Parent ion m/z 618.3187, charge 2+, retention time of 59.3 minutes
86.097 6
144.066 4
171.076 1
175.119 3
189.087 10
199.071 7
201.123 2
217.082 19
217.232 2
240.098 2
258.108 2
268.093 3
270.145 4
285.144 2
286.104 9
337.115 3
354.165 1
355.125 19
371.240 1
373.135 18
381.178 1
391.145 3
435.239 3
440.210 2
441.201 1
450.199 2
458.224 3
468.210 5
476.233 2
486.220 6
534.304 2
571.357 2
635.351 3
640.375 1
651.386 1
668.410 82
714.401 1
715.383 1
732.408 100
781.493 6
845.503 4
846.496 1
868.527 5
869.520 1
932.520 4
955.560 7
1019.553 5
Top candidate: DTSSLPTVIM(+15.99)R
Confidence: 0.99
Other contenders: none close
Modifications: oxidation on M10 | Precursor mass error: +0.1 ppm | Cleavages seen: 8 of 10 | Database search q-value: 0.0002 | Observed mass: 1234.623 Da
Assignments:
86.097 6 Imm-L/I
144.066 4 ?
171.076 1 ?
175.119 3 y1
189.087 10 a2
199.071 7 b2-H2O
201.123 2 internal SL
217.082 19 b2
217.232 2 ?
240.098 2 ?
258.108 2 ?
268.093 3 ?
270.145 4 ?
285.144 2 ?
286.104 9 b3-H2O
337.115 3 ?
354.165 1 ?
355.125 19 ?
371.240 1 y3-CH4SO
373.135 18 b4-H2O
381.178 1 ?
391.145 3 b4
435.239 3 y3
440.210 2 ?
441.201 1 ?
450.199 2 ?
458.224 3 ?
468.210 5 ?
476.233 2 ?
486.220 6 b5-H2O
534.304 2 y4
571.357 2 y5-CH4SO
635.351 3 y5
640.375 1 ?
651.386 1 ?
668.410 82 y6-CH4SO
714.401 1 y6-H2O
715.383 1 y6-NH3
732.408 100 y6
781.493 6 y7-CH4SO
845.503 4 y7
846.496 1 ?
868.527 5 y8-CH4SO
869.520 1 ?
932.520 4 y8
955.560 7 y9-CH4SO
1019.553 5 y9

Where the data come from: Source species: Homo sapiens. The peptides went into the measurement without being digested by a protease. MS used: orbitrap.